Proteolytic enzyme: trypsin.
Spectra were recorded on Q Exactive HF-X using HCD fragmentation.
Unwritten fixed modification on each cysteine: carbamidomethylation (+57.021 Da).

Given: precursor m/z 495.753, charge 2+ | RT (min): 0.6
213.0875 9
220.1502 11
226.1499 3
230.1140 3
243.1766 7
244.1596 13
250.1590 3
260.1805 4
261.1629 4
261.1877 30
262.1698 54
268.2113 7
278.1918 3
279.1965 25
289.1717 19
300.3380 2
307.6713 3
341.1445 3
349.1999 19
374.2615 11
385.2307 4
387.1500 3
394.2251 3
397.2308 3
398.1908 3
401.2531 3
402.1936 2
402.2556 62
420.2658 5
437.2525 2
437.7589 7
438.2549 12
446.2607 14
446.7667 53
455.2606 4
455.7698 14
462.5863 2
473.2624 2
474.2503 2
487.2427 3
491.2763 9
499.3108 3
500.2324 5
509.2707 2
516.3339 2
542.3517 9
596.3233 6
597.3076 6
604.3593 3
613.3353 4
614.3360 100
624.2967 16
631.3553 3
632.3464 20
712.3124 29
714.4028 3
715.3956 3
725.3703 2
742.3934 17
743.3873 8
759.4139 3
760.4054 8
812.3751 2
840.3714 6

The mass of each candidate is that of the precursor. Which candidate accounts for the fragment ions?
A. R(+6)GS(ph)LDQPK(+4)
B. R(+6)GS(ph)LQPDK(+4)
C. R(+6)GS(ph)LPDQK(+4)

C fits best.

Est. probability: 0.99
Explained peaks:
614.3360  b6-H3PO4
402.2556  b4-H3PO4
262.1698  y2-NH3
446.7667  prec-H3PO4++
261.1877  y2-H2O
712.3124  b6
279.1965  y2
289.1717  b3-H3PO4
742.3934  b7-H3PO4
220.1502  b2
213.0875  int(PD)
491.2763  y4
840.3714  b7
500.2324  b4
499.3108  b5-H3PO4
394.2251  y3
387.1500  b3
341.1445  int(PDQ)
604.3593  y5
250.1590  b5-H3PO4++
307.6713  b6-H3PO4++
487.2427  prec-NH3++
812.3751  a7
473.2624  y4-H2O
474.2503  y4-NH3